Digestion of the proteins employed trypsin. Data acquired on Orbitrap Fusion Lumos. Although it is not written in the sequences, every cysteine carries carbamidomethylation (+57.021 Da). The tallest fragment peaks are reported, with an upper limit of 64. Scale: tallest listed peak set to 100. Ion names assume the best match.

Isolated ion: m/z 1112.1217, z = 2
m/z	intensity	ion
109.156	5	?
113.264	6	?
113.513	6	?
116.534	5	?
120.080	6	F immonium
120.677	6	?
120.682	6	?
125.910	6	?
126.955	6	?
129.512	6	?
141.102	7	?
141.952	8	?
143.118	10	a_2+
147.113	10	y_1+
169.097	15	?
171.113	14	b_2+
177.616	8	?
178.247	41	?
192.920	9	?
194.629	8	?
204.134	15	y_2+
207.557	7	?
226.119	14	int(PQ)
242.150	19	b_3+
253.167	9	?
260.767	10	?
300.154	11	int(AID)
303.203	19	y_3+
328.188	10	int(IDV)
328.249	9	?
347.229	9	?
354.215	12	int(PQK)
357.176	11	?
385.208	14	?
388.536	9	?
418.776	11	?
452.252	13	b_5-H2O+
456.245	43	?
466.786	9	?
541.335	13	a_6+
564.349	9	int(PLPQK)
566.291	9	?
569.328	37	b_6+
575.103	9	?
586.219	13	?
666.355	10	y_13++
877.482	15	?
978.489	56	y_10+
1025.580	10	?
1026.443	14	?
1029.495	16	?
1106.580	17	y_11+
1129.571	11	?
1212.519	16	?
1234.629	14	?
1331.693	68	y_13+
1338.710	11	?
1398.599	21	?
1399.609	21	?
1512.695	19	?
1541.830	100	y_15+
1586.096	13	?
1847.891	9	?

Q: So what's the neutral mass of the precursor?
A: Take the m/z, subtract 1.00728, multiply what remains by 2, and you get 2222.229 Da.

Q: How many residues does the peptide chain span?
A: Its length is 22 residues.

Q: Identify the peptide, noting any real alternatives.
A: GIAIDVLPLPQKPTDFSGAVGK
Assignment confidence: very strong, 99%

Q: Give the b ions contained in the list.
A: b2, b3 and b6.

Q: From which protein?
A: BatD (PI172_2246, A0AAD1BJW6), residues 279 to 300; number of other genes with the same peptide: 1.

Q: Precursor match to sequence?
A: The theoretical m/z is 1112.1228, which gives an error of -1.0 ppm.

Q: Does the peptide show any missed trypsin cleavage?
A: None present.